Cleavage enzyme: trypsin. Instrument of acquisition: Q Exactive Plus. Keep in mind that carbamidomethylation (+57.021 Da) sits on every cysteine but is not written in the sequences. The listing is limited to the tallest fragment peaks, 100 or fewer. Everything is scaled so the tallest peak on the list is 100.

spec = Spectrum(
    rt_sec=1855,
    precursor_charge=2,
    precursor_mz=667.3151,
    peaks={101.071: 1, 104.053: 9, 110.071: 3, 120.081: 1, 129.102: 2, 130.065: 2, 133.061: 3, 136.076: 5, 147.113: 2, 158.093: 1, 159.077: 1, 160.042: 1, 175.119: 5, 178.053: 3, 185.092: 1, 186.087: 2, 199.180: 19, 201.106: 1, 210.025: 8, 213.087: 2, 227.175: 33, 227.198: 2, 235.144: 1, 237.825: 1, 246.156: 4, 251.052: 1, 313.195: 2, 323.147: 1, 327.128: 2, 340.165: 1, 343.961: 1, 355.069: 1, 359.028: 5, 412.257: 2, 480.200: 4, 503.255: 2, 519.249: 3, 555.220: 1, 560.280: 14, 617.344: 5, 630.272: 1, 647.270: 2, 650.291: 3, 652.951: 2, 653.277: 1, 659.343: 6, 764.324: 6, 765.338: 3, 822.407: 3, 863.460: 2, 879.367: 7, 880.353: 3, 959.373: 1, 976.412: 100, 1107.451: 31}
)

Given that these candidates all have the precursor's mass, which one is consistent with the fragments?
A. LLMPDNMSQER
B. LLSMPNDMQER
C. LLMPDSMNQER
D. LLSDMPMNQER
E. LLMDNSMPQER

Candidate A. The b and y ion matches total 8 for A, 3 for B, 6 for C, 4 for D and 4 for E.

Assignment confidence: near certain, 99%
Ions assigned:
mz,ion
101.071,imm. Q
104.053,imm. M
158.093,y1-NH3
175.119,y1
185.092,int. PD-CO
199.180,a2
213.087,int. PD
227.175,b2
327.128,int. PDN
480.200,y8-NH3++
519.249,y4
650.291,y5
764.324,y6
879.367,y7
959.373,y8-NH3
976.412,y8
1107.451,y9